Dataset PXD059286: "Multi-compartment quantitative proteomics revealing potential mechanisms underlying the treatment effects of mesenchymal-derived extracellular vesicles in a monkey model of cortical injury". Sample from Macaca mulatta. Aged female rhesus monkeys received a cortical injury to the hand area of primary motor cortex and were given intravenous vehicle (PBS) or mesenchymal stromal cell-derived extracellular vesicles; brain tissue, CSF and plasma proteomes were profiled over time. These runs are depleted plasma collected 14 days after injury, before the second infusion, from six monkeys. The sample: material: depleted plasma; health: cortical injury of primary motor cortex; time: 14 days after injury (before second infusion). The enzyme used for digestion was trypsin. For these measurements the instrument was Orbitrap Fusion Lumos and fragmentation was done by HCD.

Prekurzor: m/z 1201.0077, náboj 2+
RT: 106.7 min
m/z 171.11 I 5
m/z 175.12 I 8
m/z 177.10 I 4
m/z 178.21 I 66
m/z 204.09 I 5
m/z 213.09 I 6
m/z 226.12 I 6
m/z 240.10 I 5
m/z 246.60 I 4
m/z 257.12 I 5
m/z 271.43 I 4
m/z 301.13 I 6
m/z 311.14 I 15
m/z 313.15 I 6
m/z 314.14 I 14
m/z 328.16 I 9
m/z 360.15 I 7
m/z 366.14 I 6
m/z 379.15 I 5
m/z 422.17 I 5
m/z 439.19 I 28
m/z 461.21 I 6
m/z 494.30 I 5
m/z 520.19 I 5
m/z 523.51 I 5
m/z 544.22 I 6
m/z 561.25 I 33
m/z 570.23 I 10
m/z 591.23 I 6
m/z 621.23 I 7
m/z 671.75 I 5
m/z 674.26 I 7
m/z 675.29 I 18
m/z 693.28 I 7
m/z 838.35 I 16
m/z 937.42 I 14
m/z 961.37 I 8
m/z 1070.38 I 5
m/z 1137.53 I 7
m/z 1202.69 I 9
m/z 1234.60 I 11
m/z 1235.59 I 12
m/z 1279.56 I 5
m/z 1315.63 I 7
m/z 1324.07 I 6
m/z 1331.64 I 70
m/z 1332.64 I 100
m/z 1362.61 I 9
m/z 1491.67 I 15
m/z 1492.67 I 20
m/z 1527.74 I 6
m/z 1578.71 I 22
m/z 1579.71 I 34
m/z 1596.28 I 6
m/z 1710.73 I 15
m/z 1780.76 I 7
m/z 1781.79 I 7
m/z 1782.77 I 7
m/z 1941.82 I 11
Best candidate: TPDFC(cam)AMSC(cam)PPSLVYNPC(cam)ER
Match confidence: high
Modified residues: carbamidomethylation on C5, carbamidomethylation on C9 and carbamidomethylation on C18
Precursor mass error: +0.1 ppm
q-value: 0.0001
Protein: von Willebrand factor (VWF, A0A1D5R0L5)
Location: 2321-2340
Organism: Macaca mulatta
Measured neutral mass: 2400.001 Da
Residues the ladder does not order: T1-D3, A6-M7, S12-L13, P17-E19
Fragment assignments:
171.11,a2
175.12,y1
314.14,b3
360.15,PDF internal
461.21,b4
520.19,PDFC(cam) internal
544.22,y4-NH3
561.25,y4
621.23,b5
674.26,b6-H2O
675.29,y5
838.35,y6
937.42,y7
1070.38,b9
1137.53,y9
1234.60,y10
1235.59,y10 isotope
1331.64,y11
1332.64,y11 isotope
1491.67,y12
1492.67,y12 isotope
1578.71,y13
1579.71,y13 isotope
1780.76,y15